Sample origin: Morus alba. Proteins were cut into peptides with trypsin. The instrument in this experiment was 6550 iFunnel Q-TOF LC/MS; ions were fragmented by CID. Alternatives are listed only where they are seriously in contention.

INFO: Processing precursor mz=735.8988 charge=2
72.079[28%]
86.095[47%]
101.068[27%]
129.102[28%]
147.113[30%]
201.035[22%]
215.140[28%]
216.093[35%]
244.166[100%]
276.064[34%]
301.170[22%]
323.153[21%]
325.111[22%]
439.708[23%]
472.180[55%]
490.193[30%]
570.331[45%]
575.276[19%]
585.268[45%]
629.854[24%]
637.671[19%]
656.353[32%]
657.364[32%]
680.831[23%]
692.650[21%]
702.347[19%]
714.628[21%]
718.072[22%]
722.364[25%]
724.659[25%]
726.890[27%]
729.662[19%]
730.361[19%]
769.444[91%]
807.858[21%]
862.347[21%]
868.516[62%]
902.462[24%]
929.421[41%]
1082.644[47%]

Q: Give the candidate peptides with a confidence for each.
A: DCGLTIVLSPEVPK
P(correct): 99%
Runners-up: -

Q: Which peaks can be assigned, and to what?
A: 72.079: Imm-V, 86.095: Imm-L/I, 129.102: y1-H2O+, 147.113: y1+, 201.035: b2-H2O+, 215.140: internal LT, 244.166: y2+, 276.064: b3+, 472.180: b5-H2O+, 490.193: b5+, 585.268: b6-H2O+, 656.353: y6+, 702.347: b7+, 726.890: p-H2O++, 769.444: y7+, 868.516: y8+, 902.462: b9+, 1082.644: y10+

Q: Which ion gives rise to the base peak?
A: m/z 244.166 corresponds to y2+, i.e. the last 2 residues (PK), charge 1+.

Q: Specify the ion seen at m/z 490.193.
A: Ion: b5+. m/z: 490.193. Corresponds to the first 5 residues (DCGLT), charge 1+.

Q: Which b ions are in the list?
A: b3, b5, b7 and b9.

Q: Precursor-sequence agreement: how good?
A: Using the theoretical m/z of 735.8973, one obtains an error of +2.1 ppm.